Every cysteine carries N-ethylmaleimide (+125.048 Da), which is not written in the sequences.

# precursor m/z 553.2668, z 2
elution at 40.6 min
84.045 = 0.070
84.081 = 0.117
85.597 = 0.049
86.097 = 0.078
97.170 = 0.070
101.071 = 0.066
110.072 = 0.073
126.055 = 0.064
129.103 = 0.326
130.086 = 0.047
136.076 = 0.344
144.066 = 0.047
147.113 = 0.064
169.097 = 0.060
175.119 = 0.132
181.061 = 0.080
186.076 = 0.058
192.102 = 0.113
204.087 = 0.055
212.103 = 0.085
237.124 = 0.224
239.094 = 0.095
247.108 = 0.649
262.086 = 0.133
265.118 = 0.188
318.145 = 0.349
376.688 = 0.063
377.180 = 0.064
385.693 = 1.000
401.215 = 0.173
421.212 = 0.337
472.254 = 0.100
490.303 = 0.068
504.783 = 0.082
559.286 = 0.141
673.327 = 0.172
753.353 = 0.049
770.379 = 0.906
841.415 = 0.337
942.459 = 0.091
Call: YTAPNSAPER
Chance of being right: 99%
Close rivals: nothing close
Modifications: none | Chemical formula: C47H72N14O17 | Theoretical neutral mass: 1104.5200 Da | Error: -0.8 ppm | Matched intensity: 77% | Backbone bonds with an ion: 8 of 9 | From protein: Disco-interacting protein 2 (DIP2, Q9W0S9) | Species: Drosophila melanogaster | Precursor neutral mass: 1104.519 Da | Order taken from the database: P8-E9
Annotation: 385.693 = y7^2, 770.379 = y7, 247.108 = b2-H2O, 318.145 = b3-H2O, 136.076 = immonium Y, 421.212 = y8^2, 841.415 = y8, 237.124 = a2, 265.118 = b2, 401.215 = y3, 673.327 = y6, 559.286 = y5, 175.119 = y1, 472.254 = y4, 942.459 = y9, 212.103 = internal-PN, 84.045 = immonium E-H2O, 377.180 = y7-NH3^2, 376.688 = y7-H2O^2, 169.097 = internal-AP, 753.353 = y7-NH3

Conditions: The sample was obtained from Drosophila melanogaster. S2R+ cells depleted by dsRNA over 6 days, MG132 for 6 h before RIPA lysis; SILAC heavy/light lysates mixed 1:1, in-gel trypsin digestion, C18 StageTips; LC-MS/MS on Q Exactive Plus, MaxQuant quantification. Protease: trypsin. MS/MS on Q Exactive Plus, fragmentation by HCD.